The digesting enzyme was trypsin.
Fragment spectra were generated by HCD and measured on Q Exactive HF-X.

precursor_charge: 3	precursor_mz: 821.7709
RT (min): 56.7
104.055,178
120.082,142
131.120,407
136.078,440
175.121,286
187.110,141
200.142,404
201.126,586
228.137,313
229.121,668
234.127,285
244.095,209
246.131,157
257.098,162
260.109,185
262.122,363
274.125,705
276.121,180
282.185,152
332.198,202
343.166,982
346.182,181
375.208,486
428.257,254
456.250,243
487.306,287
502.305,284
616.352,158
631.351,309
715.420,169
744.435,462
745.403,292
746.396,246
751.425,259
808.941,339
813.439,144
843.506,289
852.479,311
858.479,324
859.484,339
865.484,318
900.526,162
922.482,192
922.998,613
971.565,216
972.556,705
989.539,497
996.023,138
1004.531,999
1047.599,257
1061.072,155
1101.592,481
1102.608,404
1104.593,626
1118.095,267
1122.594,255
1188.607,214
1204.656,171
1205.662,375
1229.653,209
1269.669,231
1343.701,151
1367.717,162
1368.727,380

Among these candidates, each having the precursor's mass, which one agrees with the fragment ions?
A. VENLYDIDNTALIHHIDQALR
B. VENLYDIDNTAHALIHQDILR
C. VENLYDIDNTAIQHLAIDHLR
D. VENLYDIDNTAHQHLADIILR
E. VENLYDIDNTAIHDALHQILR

A. Matched b and y ions: 15 for A, 11 for B, 12 for C, 11 for D and 12 for E.

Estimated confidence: 0.99
Peak annotations: [(175.12, "y(1)+"), (487.31, "y(4)+"), (715.42, "y(6)+"), (852.48, "y(7)+"), (989.54, "y(8)+"), (751.43, "y(13)++"), (808.94, "y(14)++"), (865.48, "y(15)++"), (923.00, "y(16)++"), (1004.53, "y(17)++"), (1061.07, "y(18)++"), (1118.10, "y(19)++"), (229.12, "b(2)+"), (343.17, "b(3)+"), (456.25, "b(4)+"), (996.02, "y(17)-NH3++"), (922.48, "b(16)-H2O++"), (201.13, "a(2)+"), (428.26, "a(4)+"), (136.08, "immonium Y")]
Looks chimeric with: LC[+57.0215]YTMLLENGLNAK, 2+, precursor 820.43. Ions: b(2)+ 274.13, y(3)+ 332.20, y(5)+ 502.31, y(6)+ 616.35, y(8)+ 858.48, y(9)+ 971.57, y(10)+ 1102.61